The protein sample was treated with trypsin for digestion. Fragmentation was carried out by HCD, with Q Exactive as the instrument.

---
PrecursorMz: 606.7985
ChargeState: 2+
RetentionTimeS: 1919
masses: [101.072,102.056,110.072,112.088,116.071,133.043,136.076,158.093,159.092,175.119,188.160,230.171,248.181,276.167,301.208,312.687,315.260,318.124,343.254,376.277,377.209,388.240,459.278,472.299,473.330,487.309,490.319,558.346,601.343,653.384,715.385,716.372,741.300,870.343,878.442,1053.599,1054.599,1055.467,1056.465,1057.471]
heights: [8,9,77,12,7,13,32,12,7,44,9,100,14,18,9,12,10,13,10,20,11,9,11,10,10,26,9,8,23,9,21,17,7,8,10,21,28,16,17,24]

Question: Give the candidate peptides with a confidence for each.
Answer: [+229.1629]-LEENYC[+57.0215]R [99%]

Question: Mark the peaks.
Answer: imm E = 102.056 | imm R-17 = 112.088 | imm C(cam) = 133.043 | imm Y = 136.076 | y1-17 = 158.093 | y1 = 175.119 | intact tag = 230.171 | a1 = 315.260 | y2-17 = 318.124 | b1 = 343.254 | b2 = 472.299 | b3 = 601.343 | b4 = 715.385 | y5 = 741.300 | y6 = 870.343 | b5 = 878.442

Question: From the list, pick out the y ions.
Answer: y1, y5 and y6.

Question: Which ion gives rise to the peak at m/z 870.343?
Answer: For m/z 870.343, the assignment is y6: the last 6 residues (EENYCR), charge 1+.